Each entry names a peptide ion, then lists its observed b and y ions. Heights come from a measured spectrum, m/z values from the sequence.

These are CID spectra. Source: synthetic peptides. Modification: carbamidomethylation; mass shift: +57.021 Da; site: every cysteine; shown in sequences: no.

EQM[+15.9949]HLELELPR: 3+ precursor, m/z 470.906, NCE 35
136.5895	1	y2^2
175.1190	4	y1
193.1315	2	y3^2
257.6528	6	y4^2
258.1085	4	b2
272.1717	49	y2
314.1949	59	y5^2
328.1471	2	b5^2
378.7162	4	y6^2
385.2558	74	y3
392.6683	6	b6^2
435.2582	4	y7^2
449.2104	8	b7^2
503.7876	16	y8^2
514.2984	100	y4
542.2028	2	b4
570.2737	3	b9^2
577.3054	20	y9^2
618.8001	1	b10^2
627.3824	65	y5
641.3347	1	y10^2
655.2868	1	b5
756.4250	5	y6
784.3294	2	b6
869.5091	1	y7
897.4135	1	b7
1026.4561	1	b8

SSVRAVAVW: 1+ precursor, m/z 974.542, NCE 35
304.1656	1	y2
375.2027	1	y3
430.2408	23	b4
474.2711	1	y4
501.2780	8	b5
545.3082	1	y5
600.3464	10	b6
671.3835	46	b7
701.4093	5	y6
770.4519	100	b8
800.4777	9	y7
887.5098	1	y8

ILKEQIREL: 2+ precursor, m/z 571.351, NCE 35
227.1754	4	b2
261.1445	1	y2
265.6685	1	y4^2
355.2704	2	b3
363.2314	1	b6^2
394.2191	1	y6^2
417.2456	13	y3
441.2820	5	b7^2
458.2665	100	y7^2
484.3130	10	b4
505.8033	11	b8^2
514.8086	46	y8^2
530.3297	10	y4
612.3715	3	b5
658.3882	24	y5
725.4556	5	b6
787.4308	52	y6
881.5567	3	b7
915.5258	26	y7
1010.5993	1	b8
1028.6099	2	y8

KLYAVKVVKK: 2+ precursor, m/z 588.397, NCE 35
242.1863	9	b2
275.2078	8	y2
288.1812	1	b5^2
301.2234	1	y5^2
350.7576	1	y6^2
352.2287	1	b6^2
374.2762	5	y3
386.2762	2	y7^2
401.7629	1	b7^2
405.2496	4	b3
451.2971	2	b8^2
467.8078	18	y8^2
473.3446	12	y4
476.2867	9	b4
515.3446	100	b9^2
524.3499	86	y9^2
575.3552	18	b5
601.4396	12	y5
700.5080	15	y6
703.4501	8	b6
771.5451	24	y7
802.5186	14	b7
901.5870	44	b8
934.6084	61	y8
1029.6819	25	b9
1047.6925	32	y9

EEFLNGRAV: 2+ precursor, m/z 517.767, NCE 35
189.1234	6	y2
259.0925	9	b2
315.1901	3	y6^2
345.2245	7	y3
402.2459	100	y4
406.1609	11	b3
423.7089	1	b7^2
453.2456	1	y8^2
459.2274	15	b8^2
516.2889	1	y5
629.3729	26	y6
633.2878	5	b5
690.3093	1	b6
776.4413	25	y7
846.4105	4	b7
905.4839	1	y8
917.4476	1	b8